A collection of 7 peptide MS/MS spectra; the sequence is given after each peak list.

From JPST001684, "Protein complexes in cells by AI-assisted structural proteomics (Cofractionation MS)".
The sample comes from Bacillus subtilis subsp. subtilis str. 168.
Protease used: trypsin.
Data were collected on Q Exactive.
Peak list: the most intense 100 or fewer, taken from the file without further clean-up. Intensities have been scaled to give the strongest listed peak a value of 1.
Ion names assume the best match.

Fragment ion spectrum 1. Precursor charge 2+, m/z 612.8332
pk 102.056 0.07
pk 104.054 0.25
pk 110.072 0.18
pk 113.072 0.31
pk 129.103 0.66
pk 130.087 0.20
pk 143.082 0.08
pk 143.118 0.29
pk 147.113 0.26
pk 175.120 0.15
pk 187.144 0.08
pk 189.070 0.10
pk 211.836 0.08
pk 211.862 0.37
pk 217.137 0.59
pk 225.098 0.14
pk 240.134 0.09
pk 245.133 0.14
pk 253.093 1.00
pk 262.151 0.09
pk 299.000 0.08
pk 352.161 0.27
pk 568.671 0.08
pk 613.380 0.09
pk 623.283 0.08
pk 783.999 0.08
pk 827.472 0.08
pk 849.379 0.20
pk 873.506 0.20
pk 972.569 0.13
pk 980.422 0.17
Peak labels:
102.056 → imm E
110.072 → imm H
129.103 → y1-H2O
130.087 → y1-NH3
147.113 → y1
225.098 → a2
253.093 → b2
352.161 → b3
623.283 → b6
873.506 → y8
972.569 → y9
Matches:
1. DHVAEALQTLK - 0.90
Bond coverage: 4 of 10

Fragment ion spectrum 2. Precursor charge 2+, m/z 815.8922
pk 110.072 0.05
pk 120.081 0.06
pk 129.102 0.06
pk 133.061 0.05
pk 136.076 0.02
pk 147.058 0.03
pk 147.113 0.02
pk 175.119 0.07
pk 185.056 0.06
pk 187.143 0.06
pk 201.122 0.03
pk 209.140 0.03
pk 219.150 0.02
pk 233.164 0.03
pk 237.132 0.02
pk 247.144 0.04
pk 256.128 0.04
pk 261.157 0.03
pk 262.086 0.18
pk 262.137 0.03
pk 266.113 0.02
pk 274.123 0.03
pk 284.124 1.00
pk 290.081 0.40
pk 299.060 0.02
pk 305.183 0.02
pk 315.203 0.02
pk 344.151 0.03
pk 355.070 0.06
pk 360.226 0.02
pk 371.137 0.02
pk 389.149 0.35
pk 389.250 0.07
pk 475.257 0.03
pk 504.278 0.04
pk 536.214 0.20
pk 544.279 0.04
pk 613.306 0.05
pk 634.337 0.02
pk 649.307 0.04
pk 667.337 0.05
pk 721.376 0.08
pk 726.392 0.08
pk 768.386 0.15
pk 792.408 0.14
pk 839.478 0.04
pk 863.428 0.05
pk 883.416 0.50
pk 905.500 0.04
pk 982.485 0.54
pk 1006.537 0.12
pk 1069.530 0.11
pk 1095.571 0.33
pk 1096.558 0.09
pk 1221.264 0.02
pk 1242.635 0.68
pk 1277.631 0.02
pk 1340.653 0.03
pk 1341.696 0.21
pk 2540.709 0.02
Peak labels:
120.081 → imm F
136.076 → imm Y
175.119 → y1
219.150 → internal VF-CO
233.164 → internal FL-CO
247.144 → internal VF
261.157 → internal FL
262.086 → a2
274.123 → internal C[+71.0371]V
290.081 → b2
360.226 → internal VFL
371.137 → b3-H2O
389.149 → b3
389.250 → y3
475.257 → internal FLVD
504.278 → y4
536.214 → b4
613.306 → y10-NH3++
649.307 → b5
667.337 → y5
768.386 → y6
883.416 → y7
982.485 → y8
1095.571 → y9
1242.635 → y10
1341.696 → y11
Matches:
1. DC[+71.0371]VFLVDTYDTLR - 0.90

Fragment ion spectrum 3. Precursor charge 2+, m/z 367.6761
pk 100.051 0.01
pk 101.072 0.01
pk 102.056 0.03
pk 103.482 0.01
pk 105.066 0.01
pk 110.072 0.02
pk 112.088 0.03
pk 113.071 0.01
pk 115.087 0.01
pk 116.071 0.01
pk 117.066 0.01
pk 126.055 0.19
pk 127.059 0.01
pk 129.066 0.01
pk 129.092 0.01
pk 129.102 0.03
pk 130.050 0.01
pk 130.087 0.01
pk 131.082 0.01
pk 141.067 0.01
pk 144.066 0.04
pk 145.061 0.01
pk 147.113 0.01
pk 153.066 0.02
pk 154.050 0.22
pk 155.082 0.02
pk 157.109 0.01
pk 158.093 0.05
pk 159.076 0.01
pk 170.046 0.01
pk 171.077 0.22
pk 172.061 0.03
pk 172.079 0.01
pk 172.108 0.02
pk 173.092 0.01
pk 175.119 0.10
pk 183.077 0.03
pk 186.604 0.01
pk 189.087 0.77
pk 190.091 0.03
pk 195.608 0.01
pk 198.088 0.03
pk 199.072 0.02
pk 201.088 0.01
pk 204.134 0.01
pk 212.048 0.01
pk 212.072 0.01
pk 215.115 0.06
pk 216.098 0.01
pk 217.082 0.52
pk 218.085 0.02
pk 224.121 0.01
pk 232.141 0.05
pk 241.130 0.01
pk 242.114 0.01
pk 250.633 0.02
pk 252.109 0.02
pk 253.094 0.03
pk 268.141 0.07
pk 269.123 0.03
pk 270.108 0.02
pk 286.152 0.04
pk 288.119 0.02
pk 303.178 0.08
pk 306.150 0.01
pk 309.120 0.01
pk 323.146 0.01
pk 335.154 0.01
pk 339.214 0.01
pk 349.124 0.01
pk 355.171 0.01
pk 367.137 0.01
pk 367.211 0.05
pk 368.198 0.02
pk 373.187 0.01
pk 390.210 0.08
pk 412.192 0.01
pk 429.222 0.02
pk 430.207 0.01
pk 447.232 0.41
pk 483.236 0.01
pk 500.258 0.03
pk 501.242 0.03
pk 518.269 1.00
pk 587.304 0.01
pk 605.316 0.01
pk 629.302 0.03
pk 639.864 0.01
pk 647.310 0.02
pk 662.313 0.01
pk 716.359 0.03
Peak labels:
101.072 → internal AG-CO
102.056 → imm E
112.088 → imm R-NH3
117.066 → internal GS-CO
129.066 → internal AG
131.082 → internal SA-CO
141.067 → internal SA-H2O
145.061 → internal GS
157.109 → y1-H2O
158.093 → y1-NH3
159.076 → internal SA
173.092 → internal EA-CO
175.119 → y1
183.077 → internal EA-H2O
186.604 → y4-H2O++
189.087 → a2
190.091 → a2 iso1
195.608 → y4++
198.088 → internal AGS-H2O
199.072 → b2-H2O
201.088 → internal EA
215.115 → y2-NH3
216.098 → internal AGS
217.082 → b2
218.085 → b2 iso1
224.121 → y5++
232.141 → y2
250.633 → y6-H2O++
270.108 → b3-H2O
286.152 → y3-NH3
288.119 → b3
303.178 → y3
373.187 → y4-NH3
390.210 → y4
429.222 → y5-H2O
430.207 → y5-NH3
447.232 → y5
500.258 → y6-H2O
501.242 → y6-NH3
518.269 → y6
629.302 → y7-H2O
647.310 → y7
Matches:
1. SEAGSAGR - 0.99
Bond coverage: 7 of 7

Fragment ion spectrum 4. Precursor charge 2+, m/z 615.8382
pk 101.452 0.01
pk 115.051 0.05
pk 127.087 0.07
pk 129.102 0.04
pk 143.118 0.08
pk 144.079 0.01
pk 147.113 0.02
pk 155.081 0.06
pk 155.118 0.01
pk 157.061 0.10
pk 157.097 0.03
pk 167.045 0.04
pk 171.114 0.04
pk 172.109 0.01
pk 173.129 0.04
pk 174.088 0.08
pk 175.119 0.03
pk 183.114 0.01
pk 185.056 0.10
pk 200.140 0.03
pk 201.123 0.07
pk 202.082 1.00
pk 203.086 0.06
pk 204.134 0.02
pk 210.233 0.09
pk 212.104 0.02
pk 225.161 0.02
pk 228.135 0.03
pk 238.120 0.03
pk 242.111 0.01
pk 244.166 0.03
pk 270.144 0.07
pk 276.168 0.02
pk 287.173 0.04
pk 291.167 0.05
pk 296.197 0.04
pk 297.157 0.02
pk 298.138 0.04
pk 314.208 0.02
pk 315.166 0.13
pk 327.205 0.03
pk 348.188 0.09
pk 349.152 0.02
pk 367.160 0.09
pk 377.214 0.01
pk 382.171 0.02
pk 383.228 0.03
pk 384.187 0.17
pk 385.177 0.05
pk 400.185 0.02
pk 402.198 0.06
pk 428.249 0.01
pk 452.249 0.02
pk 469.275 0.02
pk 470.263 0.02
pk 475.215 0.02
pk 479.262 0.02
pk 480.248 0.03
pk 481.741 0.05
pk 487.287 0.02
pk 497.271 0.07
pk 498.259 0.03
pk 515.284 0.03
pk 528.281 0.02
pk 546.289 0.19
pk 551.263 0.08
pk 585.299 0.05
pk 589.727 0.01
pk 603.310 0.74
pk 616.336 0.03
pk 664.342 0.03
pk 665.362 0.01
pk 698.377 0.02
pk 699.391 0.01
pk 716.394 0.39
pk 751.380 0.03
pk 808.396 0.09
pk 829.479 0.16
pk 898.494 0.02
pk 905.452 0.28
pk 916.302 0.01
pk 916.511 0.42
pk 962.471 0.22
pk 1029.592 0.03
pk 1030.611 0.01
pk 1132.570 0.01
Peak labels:
127.087 → internal GP-CO
129.102 → y1-H2O
143.118 → internal IG-CO
147.113 → y1
155.081 → internal GP
171.114 → internal IG
173.129 → internal IS-CO
174.088 → a2
183.114 → internal IS-H2O
185.056 → b2-NH3
200.140 → internal NI-CO
201.123 → internal IS
202.082 → b2
203.086 → b2 iso1
204.134 → y2
228.135 → internal NI
287.173 → a3
291.167 → y3
296.197 → internal ISL-H2O
297.157 → b3-H2O
298.138 → b3-NH3
314.208 → internal ISL
315.166 → b3
348.188 → y4
384.187 → b4-H2O
385.177 → b4-NH3
400.185 → internal PTGSG
402.198 → b4
428.249 → internal NISL
487.287 → a5
497.271 → b5-H2O
498.259 → b5-NH3
515.284 → b5
528.281 → y6-H2O
546.289 → y6
585.299 → y7-H2O
603.310 → y7
716.394 → y8
829.479 → y9
898.494 → y10-H2O
916.511 → y10
1029.592 → y11
Matches:
1. SNISLIGPTGSGK - 0.99
Bond coverage: 10 of 12

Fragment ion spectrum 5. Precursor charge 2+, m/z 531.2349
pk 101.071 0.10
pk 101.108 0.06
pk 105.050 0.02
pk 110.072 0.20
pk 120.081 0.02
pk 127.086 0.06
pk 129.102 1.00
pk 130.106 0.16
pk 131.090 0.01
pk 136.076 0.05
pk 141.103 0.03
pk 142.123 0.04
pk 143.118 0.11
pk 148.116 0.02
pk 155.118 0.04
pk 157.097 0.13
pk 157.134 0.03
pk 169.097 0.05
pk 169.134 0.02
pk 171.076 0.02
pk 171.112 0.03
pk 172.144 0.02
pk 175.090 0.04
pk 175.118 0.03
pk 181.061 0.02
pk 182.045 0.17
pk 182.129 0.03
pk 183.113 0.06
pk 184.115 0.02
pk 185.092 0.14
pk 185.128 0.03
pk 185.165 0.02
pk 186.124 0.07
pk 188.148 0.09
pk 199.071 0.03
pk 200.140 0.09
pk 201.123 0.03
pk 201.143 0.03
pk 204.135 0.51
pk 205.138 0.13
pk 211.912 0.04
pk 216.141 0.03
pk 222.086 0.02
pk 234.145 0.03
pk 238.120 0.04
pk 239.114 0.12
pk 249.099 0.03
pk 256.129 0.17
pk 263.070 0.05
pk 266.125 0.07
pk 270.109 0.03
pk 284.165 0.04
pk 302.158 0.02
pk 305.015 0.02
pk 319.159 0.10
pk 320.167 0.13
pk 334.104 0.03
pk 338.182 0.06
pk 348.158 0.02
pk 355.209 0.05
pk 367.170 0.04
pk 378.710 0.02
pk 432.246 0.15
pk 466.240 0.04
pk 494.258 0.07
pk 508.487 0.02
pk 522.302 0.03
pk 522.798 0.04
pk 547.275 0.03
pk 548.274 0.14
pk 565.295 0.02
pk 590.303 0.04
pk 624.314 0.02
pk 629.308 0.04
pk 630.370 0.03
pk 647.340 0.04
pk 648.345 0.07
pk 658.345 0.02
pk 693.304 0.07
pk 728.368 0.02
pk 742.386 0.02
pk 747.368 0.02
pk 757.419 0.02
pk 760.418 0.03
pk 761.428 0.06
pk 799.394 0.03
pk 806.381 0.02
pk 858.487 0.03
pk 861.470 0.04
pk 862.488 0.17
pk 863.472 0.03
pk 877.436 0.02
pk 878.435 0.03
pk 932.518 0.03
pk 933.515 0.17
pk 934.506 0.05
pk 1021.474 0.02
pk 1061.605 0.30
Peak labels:
101.108 → imm K
129.102 → y1-H2O
130.106 → y1-H2O iso1
136.076 → imm Y
199.071 → b2-CH4SO
234.145 → y2
263.070 → b2
270.109 → b3-CH4SO
334.104 → b3
494.258 → y4
548.274 → y5-NH3
565.295 → y5
728.368 → y6
799.394 → y7
Matches:
1. DM(+15.99)AYAPYSK - 0.90
Bond coverage: 5 of 8

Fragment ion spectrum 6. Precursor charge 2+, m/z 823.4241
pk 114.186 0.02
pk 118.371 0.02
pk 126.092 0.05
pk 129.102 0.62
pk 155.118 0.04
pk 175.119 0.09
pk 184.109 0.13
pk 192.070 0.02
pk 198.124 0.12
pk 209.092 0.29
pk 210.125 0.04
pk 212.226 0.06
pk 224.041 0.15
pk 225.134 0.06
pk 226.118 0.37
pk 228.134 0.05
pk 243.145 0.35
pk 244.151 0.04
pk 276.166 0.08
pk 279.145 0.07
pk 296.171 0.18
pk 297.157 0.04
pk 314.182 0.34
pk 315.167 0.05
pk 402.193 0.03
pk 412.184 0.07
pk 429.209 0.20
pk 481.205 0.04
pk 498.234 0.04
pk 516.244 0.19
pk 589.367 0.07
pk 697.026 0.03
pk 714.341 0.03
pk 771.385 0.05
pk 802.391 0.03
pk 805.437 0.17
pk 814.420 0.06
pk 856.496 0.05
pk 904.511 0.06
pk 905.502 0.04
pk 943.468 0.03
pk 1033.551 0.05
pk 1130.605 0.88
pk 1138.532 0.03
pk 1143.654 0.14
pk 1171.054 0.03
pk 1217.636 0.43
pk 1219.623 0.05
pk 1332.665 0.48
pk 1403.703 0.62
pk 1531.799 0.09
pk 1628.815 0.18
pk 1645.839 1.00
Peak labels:
175.119 → y1
225.134 → b2-H2O
226.118 → b2-NH3
243.145 → b2
244.151 → b2 iso1
276.166 → y2
296.171 → b3-H2O
297.157 → b3-NH3
314.182 → b3
315.167 → internal KAD
412.184 → b4-NH3
429.209 → b4
498.234 → b5-H2O
516.244 → b5
589.367 → y5
805.437 → y7
814.420 → precursor-H2O++
904.511 → y8
1033.551 → y9
1130.605 → y10
1217.636 → y11
1332.665 → y12
1403.703 → y13
1531.799 → y14
1645.839 → precursor
Matches:
1. NKADSPEVSETLVTR - 0.99
Bond coverage: 11 of 14

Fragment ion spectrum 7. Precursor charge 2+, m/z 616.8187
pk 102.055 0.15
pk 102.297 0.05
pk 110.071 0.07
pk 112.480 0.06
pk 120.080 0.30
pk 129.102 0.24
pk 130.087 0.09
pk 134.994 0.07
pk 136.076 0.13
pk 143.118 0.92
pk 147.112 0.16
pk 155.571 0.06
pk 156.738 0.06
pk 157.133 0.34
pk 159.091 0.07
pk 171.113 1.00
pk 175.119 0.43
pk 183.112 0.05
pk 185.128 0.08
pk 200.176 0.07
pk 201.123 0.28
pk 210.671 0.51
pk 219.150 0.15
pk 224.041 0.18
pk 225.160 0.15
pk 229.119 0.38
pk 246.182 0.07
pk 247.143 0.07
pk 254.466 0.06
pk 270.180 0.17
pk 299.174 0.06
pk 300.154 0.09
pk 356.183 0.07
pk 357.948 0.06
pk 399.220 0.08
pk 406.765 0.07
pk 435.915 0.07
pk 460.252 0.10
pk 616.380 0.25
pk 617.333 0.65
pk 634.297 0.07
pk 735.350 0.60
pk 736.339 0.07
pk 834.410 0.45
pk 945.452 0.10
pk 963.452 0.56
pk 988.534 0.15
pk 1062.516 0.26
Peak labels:
102.055 → imm E
143.118 → a2
171.113 → b2
175.119 → y1
183.112 → internal VT-H2O
201.123 → internal VT
229.119 → internal VE
270.180 → b3
399.220 → b4
460.252 → y4
634.297 → y5
735.350 → y6
834.410 → y7
945.452 → y8-H2O
963.452 → y8
1062.516 → y9
Matches:
1. AVVEVTC[+71.0371]VADR - 0.90